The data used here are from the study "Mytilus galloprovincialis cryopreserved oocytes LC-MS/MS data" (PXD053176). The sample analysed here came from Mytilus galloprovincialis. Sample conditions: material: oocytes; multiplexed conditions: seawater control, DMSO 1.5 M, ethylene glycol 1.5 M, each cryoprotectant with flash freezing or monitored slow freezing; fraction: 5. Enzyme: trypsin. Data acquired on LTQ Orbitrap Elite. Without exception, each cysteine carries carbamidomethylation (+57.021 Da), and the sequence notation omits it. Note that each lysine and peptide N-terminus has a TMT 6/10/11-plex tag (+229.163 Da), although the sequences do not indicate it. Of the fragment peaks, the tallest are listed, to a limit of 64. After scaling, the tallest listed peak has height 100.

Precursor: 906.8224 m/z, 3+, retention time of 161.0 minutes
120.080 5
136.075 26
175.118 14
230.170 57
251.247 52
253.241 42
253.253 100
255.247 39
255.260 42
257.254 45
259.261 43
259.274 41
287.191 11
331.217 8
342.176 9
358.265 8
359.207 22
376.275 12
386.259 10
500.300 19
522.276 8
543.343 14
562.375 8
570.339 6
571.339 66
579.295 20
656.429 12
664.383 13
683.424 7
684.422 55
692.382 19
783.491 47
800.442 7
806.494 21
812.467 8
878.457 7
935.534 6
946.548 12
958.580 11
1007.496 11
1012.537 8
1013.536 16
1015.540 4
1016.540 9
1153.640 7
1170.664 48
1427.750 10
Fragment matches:
- 175.118: y1 +R
- 359.207: y3 +PS
- 958.580: y6 +KIE
- 1170.664: y8 +PD
- 287.191: b1 +G
- 386.259: b2 +V
- 500.300: b3 +N
- 571.339: b4 +A
- 684.422: b5 +I
- 783.491: b6 +V
- 946.548: b7 +Y
- 342.176: y3-NH3
- 1153.640: y8-NH3
- 358.265: a2
- 543.343: a4
- 656.429: a5
- 683.424: int PDKI
- 812.467: int PDKIE
- 136.075: immonium Y
- 230.170: intact tag
Possible identities:
  GVNAIVYMVDAADPDKIEPSR - 0.99
Molecular formula: C114[13C]8H198N28[15N]2O37S | Error: -0.4 ppm | Intensity explained: 43% | Cleavages seen: 11 of 20 | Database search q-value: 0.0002 | Residues whose order the peaks leave open: M8-D13, P14-D15, K16-E18, P19-S20